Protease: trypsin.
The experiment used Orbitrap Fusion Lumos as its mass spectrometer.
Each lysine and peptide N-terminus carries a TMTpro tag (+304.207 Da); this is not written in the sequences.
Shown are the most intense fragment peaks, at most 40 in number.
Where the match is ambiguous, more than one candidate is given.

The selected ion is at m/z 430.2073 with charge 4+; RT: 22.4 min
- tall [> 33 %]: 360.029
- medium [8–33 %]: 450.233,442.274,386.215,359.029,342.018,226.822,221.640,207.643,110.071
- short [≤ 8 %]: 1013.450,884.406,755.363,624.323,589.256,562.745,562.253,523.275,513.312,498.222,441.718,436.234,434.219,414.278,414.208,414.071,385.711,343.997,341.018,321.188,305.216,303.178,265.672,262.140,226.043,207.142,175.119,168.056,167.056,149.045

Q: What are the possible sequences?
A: HAQEEM(ox)THMQR
Confidence: high, 95%
Competing matches: HAQEEMTHM(ox)QR, very low, 5%

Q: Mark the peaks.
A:
| m/z | ion |
|---|---|
| 221.640 | b(1)²⁺ |
| 110.071 | immonium H |
| 442.274 | b(1) |
| 450.233 | b(5)²⁺ |
| 321.188 | b(3)²⁺ |
| 414.208 | precursor-CH4SO⁴⁺ |
| 414.278 | a(1) |
| 385.711 | b(4)²⁺ |
| 305.216 | cleaved tag |
| 303.178 | y(2) |
| 513.312 | b(2) |
| 755.363 | y(6)-CH4SO |
| 175.119 | y(1) |
| 1013.450 | y(8)-CH4SO |
| 434.219 | y(3) |
| 441.718 | b(5)-NH3²⁺ |
| 884.406 | y(7)-CH4SO |